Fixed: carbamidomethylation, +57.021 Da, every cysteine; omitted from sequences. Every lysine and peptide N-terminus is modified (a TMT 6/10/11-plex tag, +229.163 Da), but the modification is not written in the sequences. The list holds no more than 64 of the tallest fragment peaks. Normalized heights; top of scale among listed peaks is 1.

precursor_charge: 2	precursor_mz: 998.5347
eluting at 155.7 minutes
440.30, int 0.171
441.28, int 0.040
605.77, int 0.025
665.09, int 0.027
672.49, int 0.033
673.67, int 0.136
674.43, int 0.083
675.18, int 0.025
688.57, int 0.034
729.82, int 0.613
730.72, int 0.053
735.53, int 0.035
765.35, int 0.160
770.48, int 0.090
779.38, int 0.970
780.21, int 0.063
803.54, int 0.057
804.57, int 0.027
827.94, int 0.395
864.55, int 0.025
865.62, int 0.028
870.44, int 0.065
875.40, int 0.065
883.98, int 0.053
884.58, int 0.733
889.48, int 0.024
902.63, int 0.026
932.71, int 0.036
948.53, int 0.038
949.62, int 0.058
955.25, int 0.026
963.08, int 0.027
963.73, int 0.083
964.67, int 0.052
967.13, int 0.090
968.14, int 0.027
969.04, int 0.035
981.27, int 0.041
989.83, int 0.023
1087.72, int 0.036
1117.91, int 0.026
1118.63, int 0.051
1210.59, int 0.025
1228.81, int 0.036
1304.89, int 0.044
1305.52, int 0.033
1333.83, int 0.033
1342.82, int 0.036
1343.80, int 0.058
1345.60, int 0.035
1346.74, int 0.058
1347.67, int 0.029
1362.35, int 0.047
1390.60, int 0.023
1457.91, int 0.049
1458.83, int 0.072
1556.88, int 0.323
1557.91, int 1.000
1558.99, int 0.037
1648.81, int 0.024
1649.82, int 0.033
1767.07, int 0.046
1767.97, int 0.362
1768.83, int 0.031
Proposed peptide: GLHVVEVTYDDVPIPN
Reliability: firm, 99%
Mass error: +1.6 ppm | Cleavages seen: 7 of 15 | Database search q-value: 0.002 | Protein's organism: Homo sapiens | Observed mass: 1995.055 Da | Peptide ends: one end was not made by the enzyme | Residues whose order the peaks leave open: G1-V5, T8-D11, P15-N16
Fragment assignments:
- y4, 440.30
- y4 isotope, 441.28
- b11^2, 729.82
- b5, 735.53
- b12^2, 779.38
- b13^2, 827.94
- b6, 864.55
- b7, 963.73
- b7 isotope, 964.67
- y12-NH3, 1343.80
- b11, 1457.91
- b12, 1556.88
- b14, 1767.07

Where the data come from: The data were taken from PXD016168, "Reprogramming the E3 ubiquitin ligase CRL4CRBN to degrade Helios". The sample was sourced from Homo sapiens. Recorded for this sample: run type: fraction series; strain: Jurkat; material: cells; health: T-cell acute lymphoblastic leukemia cell line; time: 4 hours; tmt channels: vehicle (DMSO) x3, ALV1 1 µM, ALV2 1 µM; fraction: 11. Proteins were cut into peptides with trypsin. Recorded with CID fragmentation (instrument: Orbitrap Fusion Lumos). Expect fragment mass errors of up to 0.5 m/z.